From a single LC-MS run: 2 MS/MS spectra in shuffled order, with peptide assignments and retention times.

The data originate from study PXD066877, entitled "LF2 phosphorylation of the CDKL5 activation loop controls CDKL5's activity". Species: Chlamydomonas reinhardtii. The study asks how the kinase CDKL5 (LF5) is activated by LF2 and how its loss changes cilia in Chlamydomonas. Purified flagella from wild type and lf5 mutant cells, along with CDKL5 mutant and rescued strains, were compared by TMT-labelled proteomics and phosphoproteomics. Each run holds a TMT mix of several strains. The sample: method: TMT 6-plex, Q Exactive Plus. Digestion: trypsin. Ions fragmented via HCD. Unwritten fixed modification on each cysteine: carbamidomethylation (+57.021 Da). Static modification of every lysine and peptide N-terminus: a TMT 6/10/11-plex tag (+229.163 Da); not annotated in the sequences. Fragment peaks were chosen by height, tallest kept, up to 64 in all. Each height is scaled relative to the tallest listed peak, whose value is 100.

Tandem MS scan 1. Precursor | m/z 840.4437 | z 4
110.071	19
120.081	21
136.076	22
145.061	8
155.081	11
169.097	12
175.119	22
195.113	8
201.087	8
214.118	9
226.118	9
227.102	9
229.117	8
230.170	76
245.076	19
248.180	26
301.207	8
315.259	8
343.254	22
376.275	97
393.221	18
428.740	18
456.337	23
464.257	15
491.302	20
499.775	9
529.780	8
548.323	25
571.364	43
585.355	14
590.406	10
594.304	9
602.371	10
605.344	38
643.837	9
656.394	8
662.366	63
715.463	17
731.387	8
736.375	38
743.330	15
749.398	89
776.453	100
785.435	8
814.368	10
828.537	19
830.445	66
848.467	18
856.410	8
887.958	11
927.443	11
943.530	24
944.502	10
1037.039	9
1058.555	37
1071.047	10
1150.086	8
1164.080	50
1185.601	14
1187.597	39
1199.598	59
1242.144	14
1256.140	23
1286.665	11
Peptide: IIDGSDLDEVNALAVDRDGEALVSGGGDK, probability 0.99
Fragment assignments:
376.275 y1
491.302 y2
548.323 y3
605.344 y4
662.366 y5
749.398 y6
848.467 y7
887.958 y16++
944.502 y17++
1037.039 y19++
343.254 b1
456.337 b2
571.364 b3
830.445 b6
943.530 b7
1058.555 b8
1187.597 b9
1286.665 b10
1071.047 b18++
1164.080 b20++
1199.598 b21++
1256.140 b22++
731.387 y6-H2O
315.259 a1
145.061 int GS
201.087 int EA
214.118 int VN
229.117 int ID
245.076 int DE
230.170 tag ion
RT: 232.8 min

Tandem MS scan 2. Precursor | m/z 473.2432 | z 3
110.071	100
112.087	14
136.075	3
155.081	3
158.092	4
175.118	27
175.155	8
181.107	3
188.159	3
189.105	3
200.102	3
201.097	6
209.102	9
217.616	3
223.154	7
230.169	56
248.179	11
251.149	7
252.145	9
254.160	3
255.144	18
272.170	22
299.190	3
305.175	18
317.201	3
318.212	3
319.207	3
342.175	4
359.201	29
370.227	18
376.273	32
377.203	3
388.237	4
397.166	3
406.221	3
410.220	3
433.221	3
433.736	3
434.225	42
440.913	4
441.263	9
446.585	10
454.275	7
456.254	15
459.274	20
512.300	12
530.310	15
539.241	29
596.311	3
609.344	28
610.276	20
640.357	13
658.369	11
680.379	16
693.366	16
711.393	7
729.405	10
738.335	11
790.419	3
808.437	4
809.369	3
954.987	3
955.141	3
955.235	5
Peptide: S(ph)AAAQAHLSPR, probability 0.99
Fragment assignments:
175.118 y1
272.170 y2
359.201 y3
609.344 y5
305.175 y5++
680.379 y6
808.437 y7
397.166 b1
539.241 b3
610.276 b4
738.335 b5
809.369 b6
158.092 y1-NH3
254.160 y2-H2O
255.144 y2-NH3
342.175 y3-NH3
454.275 y4-H2O
790.419 y7-H2O
370.227 b2-H3PO4
441.263 b3-H3PO4
512.300 b4-H3PO4
640.357 b5-H3PO4
711.393 b6-H3PO4
181.107 int AH-CO
200.102 int AQ
209.102 int AH
223.154 int HL-CO
251.149 int HL
110.071 Imm-H
112.087 Imm-R-NH3
230.169 tag ion
RT: 141.7 min